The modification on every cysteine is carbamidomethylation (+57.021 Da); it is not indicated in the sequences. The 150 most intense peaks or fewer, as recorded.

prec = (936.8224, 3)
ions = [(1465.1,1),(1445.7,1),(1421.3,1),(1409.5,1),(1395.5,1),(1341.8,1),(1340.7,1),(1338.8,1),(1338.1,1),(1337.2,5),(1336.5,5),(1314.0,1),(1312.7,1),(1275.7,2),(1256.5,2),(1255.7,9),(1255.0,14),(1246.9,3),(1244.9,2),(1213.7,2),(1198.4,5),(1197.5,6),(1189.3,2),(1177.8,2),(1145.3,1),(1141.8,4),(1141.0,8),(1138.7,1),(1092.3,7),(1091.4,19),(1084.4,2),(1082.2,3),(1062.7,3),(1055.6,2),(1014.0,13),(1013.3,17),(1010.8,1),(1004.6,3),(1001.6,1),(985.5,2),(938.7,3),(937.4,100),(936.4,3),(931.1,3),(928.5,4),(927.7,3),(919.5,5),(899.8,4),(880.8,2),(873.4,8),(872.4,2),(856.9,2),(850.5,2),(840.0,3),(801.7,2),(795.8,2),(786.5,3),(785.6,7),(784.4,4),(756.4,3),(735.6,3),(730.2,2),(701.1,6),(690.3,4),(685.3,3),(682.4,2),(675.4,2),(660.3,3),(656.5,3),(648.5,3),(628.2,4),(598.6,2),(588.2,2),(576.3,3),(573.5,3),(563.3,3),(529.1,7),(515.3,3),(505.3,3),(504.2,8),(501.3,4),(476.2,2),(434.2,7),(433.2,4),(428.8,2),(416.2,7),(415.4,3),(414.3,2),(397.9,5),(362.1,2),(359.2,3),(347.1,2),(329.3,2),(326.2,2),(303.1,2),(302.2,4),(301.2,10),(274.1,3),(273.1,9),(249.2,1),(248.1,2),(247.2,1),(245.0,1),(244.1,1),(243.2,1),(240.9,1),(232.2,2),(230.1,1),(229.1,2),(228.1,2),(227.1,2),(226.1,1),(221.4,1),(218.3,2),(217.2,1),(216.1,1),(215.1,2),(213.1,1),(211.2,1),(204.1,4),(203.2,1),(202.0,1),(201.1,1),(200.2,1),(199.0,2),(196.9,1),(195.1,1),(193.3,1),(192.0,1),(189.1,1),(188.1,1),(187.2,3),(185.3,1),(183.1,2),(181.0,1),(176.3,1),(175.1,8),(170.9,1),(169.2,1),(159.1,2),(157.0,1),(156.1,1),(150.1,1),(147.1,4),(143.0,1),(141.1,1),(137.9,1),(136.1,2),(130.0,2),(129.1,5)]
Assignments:
ion	m/z
Imm-Y	136.1
y1	175.1
a2	273.1
b2	301.2
b3	416.2
y4	515.3
b4	529.1
b5	628.2
b6	685.3
y12^2	701.1
b7	784.4
y15^2	850.5
y8-17	928.5
precursor-18^3	931.1
y18^2	1013.3
y19^2	1062.7
y20^2	1091.4
y21^2	1141.0
y22^2	1197.5
y23^2	1255.0
y11-17	1255.7
y11-17+i	1256.5
y24^2	1336.5
Hits:
1. HYDLVGVPEVVAEKPTEDSVEALRR | 99%
Calculated mass: 2807.4454 Da
Matched intensity: 28%
Cleavages seen: 11 of 24
Protein's organism: Mycolicibacterium smegmatis
Residues the ladder does not order: P8-V10, V11-E13, K14-E21, A22-R24

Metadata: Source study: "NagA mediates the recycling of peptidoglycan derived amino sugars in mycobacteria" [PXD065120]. Species: Mycolicibacterium smegmatis. The sample: material: whole cells; medium: Middlebrook 7H9; time: mid-exponential phase (OD600 0.8); genotype: nagA deletion mutant. The digestion used trypsin. Instrument | Orbitrap Fusion. Fragment masses are of low resolution, good to about 0.5 m/z.